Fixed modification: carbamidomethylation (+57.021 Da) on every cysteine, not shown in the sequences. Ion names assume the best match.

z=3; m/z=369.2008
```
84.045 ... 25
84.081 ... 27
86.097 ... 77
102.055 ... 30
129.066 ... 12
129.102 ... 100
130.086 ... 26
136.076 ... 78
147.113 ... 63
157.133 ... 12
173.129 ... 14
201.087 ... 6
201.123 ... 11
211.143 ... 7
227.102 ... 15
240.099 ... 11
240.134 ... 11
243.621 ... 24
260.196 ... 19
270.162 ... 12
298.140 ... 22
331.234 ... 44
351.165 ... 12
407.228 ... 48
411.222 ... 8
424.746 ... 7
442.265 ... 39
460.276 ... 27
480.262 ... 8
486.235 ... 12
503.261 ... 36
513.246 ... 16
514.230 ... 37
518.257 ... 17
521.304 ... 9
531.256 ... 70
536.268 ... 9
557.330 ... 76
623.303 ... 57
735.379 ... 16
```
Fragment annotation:
147.11 y1 +K
260.20 y2 +I
331.23 y3 +A
460.28 y4 +E
557.33 y5 +P
424.75 y7++ +KY
129.10 y1-H2O
130.09 y1-NH3
442.27 y4-H2O
270.16 y5-H2O++
480.26 y8-NH3++
240.10 b2-H2O
531.26 b4-H2O
102.06 a1
201.09 internal-EA
227.10 internal-PE
298.14 internal-PEA
411.22 internal-PEAI
518.26 internal-KYPE
84.05 immonium E-H2O
84.08 immonium K-NH3
86.10 immonium L/I
136.08 immonium Y
Possible peptides: {"EQKYPEAIK": "99%"}
Calculated mass: 1104.5815 Da
Observed mass: 1104.581 Da
Residues whose order the peaks leave open: E1-Q2, K3-Y4

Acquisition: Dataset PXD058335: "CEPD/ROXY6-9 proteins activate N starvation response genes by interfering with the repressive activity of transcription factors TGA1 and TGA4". Derived from Arabidopsis thaliana. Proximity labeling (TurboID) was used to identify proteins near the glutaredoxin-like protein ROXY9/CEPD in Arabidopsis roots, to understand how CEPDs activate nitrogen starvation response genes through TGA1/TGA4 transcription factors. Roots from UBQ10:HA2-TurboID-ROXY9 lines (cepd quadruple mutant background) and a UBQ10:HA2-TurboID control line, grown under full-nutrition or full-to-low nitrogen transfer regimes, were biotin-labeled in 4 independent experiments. Sample details: strain: Col-0; material: root; treatment: biotin 150 µM, 1 h; extract: streptavidin pull-down of biotinylated proteins. The proteins were cleaved with trypsin. Recorded on Q Exactive HF. Charge deconvolution was applied to those fragments whose charge was readable.